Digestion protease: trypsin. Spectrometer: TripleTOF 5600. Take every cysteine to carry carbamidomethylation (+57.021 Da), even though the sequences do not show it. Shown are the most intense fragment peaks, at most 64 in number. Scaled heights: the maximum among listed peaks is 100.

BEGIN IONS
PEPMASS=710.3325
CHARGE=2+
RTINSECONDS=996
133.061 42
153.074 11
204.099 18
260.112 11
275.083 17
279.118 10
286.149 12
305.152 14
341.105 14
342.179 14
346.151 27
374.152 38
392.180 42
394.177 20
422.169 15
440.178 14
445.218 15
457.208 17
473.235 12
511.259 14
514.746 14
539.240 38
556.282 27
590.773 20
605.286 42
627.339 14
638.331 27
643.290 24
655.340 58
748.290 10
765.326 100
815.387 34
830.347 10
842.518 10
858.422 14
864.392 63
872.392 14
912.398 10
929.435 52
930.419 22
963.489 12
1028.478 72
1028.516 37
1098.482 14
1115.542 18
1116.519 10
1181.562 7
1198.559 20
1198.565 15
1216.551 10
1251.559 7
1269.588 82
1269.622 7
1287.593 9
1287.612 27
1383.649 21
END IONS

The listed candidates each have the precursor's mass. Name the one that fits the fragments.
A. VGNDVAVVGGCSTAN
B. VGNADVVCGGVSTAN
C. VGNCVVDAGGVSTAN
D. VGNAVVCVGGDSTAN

Candidate B: VGNADVVCGGVSTAN. Matched b and y ion counts: 10 for A, 15 for B, 9 for C and 7 for D.

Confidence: 99%
Ion assignments: 133.06 (y1), 204.10 (y2), 275.08 (int. CGG), 342.18 (b4), 374.15 (int. VCGG), 392.18 (y4), 440.18 (b5-NH3), 457.21 (b5), 473.24 (y5-H2O), 539.24 (b6-NH3), 556.28 (b6), 605.29 (y7), 655.34 (b7), 748.29 (y8-NH3), 765.33 (y8), 815.39 (b8), 864.39 (y9), 872.39 (b9), 912.40 (b10-NH3), 1028.48 (b11), 1098.48 (b12-NH3), 1198.56 (b13-H2O), 1216.55 (b13), 1269.59 (b14-H2O), 1287.59 (b14)